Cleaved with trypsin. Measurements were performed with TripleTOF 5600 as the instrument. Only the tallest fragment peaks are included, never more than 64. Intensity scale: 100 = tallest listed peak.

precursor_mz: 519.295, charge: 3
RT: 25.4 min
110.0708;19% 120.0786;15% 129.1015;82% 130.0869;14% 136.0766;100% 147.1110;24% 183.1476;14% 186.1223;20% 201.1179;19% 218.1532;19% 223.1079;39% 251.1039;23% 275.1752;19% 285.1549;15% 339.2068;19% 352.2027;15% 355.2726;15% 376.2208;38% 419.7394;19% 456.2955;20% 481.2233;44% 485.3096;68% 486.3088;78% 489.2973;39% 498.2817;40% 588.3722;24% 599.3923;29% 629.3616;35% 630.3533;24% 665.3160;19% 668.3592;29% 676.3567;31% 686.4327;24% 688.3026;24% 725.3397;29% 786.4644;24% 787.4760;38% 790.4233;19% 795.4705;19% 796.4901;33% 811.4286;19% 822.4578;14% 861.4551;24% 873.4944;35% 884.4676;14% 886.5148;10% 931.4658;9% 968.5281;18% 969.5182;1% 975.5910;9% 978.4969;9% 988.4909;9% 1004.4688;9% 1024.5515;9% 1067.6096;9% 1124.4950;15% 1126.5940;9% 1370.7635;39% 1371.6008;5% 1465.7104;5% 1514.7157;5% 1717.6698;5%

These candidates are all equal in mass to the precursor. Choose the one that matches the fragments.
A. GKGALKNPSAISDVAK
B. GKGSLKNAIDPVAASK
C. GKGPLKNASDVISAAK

Select C (GKGPLKNASDVISAAK).

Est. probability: 0.99
Peak labels: 129.1015 (y1-H2O) | 130.0869 (y1-NH3) | 147.1110 (y1) | 186.1223 (b2) | 218.1532 (y2) | 339.2068 (b7-H2O++) | 352.2027 (y7++) | 376.2208 (y4) | 489.2973 (y5) | 588.3722 (y6) | 790.4233 (y8) | 861.4551 (y9) | 968.5281 (b10) | 1370.7635 (y14)